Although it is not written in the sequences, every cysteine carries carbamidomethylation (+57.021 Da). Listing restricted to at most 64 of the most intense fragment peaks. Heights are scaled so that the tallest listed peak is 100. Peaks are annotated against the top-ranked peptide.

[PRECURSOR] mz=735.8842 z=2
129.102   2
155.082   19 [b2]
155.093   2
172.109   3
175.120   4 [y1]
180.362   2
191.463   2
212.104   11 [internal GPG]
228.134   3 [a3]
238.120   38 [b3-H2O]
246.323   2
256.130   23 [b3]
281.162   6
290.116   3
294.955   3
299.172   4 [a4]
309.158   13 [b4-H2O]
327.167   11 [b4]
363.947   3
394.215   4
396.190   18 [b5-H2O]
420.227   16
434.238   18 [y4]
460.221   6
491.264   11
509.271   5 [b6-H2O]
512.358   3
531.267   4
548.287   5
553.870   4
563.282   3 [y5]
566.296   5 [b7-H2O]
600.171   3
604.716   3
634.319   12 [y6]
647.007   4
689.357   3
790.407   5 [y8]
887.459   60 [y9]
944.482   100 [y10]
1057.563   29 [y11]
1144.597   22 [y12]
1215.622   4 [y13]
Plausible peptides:
  PGTASLGPGVAETGTR | 0.99
Modifications: none | Calculated monoisotopic mass: 1469.7474 Da | Bonds covered: 11 of 15

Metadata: The sample is from Homo sapiens. These are HCD spectra.